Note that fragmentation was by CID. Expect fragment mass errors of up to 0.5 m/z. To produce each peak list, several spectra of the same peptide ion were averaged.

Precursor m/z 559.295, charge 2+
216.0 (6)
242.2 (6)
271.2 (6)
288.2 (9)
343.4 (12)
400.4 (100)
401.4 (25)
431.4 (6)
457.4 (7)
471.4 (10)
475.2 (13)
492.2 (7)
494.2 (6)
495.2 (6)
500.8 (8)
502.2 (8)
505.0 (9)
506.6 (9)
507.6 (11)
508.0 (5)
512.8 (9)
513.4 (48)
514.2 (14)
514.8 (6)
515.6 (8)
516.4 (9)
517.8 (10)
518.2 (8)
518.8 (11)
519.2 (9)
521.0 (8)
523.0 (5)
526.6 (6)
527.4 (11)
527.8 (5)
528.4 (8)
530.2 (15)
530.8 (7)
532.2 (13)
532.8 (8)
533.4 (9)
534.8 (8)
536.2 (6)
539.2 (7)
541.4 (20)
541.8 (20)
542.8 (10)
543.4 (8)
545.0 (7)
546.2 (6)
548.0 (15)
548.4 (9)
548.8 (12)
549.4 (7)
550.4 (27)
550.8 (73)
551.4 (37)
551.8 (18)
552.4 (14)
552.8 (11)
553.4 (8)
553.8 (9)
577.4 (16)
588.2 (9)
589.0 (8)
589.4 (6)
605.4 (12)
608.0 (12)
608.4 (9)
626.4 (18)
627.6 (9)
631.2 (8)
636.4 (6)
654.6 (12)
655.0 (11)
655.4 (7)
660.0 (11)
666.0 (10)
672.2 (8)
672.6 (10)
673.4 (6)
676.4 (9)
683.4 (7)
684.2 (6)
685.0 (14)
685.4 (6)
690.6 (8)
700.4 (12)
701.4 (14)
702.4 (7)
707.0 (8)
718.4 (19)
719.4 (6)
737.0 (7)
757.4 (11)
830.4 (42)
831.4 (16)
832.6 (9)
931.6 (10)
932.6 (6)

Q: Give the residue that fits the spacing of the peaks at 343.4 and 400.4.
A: The step is 57.0; glycine (G) has residue mass 57.0 and matches it.

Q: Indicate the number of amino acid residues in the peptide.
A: The peptide has 10 residues.

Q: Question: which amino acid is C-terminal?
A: The residue is arginine (R).

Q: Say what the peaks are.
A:
343.4	y3 +PAR
400.4	y4 +G
513.4	y5 +I
626.4	y6 +I
830.4	y8 +GM(+15.99)
931.6	y9 +T
288.2	b2 +WT
492.2	b4 +GM(+15.99)
605.4	b5 +I
718.4	b6 +I
700.4	b6-H2O
757.4	b7-H2O
550.4	precursor-H2O(2+)
401.4	y4 M+1
627.6	y6 M+1
719.4	b6 M+1
831.4	y8 M+1
932.6	y9 M+1

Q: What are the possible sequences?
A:
1) WTGM(+15.99)IIGPAR [0.99]

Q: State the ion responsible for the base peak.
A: m/z 400.4 is assigned as y4, that is, the last 4 residues (GPAR), charge 1+.

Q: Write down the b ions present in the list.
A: b2, b4, b5 and b6.

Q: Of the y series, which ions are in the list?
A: y3, y4, y5, y6, y8 and y9.